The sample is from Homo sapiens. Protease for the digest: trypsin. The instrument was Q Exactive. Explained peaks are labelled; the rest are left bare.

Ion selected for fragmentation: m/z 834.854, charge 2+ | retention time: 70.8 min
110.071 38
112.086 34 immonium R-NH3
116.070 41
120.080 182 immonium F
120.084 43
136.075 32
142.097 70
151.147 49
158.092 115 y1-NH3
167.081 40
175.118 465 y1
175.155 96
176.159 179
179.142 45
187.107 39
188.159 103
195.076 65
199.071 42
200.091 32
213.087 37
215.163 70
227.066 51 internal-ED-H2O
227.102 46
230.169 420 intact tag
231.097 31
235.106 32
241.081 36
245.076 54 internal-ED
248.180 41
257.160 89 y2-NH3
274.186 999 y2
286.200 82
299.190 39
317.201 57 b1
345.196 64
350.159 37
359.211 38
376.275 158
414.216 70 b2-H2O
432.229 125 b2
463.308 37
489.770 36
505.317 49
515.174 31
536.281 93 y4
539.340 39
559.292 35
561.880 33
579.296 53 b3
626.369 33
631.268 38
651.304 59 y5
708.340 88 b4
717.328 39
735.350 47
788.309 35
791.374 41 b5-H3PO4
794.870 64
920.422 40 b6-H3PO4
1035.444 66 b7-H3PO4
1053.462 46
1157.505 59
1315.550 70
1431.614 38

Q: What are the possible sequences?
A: (tmt)-SDFET(ph)EDFDVR
Confidence in the match: 99%

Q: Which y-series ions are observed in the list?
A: y1, y2, y4 and y5.

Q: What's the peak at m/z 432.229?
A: It is b2 at m/z 432.229: the first 2 residues (SD), charge 1+.

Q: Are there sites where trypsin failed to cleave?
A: None.